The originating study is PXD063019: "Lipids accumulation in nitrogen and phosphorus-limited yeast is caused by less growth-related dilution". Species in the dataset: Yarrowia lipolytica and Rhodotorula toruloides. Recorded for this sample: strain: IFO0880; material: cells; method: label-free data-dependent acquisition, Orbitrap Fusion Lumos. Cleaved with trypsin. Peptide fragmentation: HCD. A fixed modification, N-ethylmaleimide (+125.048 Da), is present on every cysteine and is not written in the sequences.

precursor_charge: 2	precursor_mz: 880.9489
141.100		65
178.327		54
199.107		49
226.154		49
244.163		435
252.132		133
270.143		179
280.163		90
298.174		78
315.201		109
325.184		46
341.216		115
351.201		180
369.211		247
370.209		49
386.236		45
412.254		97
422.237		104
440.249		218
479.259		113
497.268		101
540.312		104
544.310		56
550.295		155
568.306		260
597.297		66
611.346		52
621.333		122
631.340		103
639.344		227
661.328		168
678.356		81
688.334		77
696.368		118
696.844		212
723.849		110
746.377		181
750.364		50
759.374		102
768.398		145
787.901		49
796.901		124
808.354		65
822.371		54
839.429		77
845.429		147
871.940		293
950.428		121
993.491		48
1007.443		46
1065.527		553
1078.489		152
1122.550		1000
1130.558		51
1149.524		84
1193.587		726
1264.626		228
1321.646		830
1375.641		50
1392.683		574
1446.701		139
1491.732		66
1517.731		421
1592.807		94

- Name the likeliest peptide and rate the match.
  APTVAGAAGPEAHSSAAAPK
Est. probability: 99%
Other possibilities: n/a

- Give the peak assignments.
  y2 +PK (244.163) | y3 +A (315.201) | y4 +A (386.236) | y6 +SA (544.310) | y7 +S (631.340) | y8 +H (768.398) | y9 +A (839.429) | y11 +PE (1065.527) | y12 +G (1122.550) | y13 +A (1193.587) | y13^2 (597.297) | y14 +A (1264.626) | y15 +G (1321.646) | y15^2 (661.328) | y16 +A (1392.683) | y16^2 (696.844) | y17 +V (1491.732) | y17^2 (746.377) | y18 +T (1592.807) | y18^2 (796.901) | y19^2 +P (845.429) | b3 +APT (270.143) | b4 +V (369.211) | b5 +A (440.249) | b6 +G (497.268) | b7 +A (568.306) | b8 +A (639.344) | b9 +G (696.368) | b12 +PEA (993.491) | b13 +H (1130.558) | b16 +SSA (1375.641) | b16^2 (688.334) | b17 +A (1446.701) | b17^2 (723.849) | b18 +A (1517.731) | b18^2 (759.374) | y2-H2O (226.154) | y3-NH3 (298.174) | y18-H2O^2 (787.901) | b3-H2O (252.132) | b4-H2O (351.201) | b5-H2O (422.237) | b6-H2O (479.259) | b7-H2O (550.295) | b8-H2O (621.333) | b9-H2O (678.356) | b18-H2O^2 (750.364) | a2 (141.100) | a4 (341.216) | a5 (412.254) | a7 (540.312) | a8 (611.346) | precursor-H2O^2 (871.940) | int. PT (199.107)

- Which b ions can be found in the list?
  b3, b4, b5, b6, b7, b8, b9, b12, b13, b16, b17 and b18.

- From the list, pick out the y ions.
  y2, y3, y4, y6, y7, y8, y9, y11, y12, y13, y14, y15, y16, y17, y18 and y19.

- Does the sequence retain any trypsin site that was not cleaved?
  Zero.

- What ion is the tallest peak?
  The peak at m/z 1122.550 is the ion y12, which here means the last 12 residues (GPEAHSSAAAPK), charge 1+.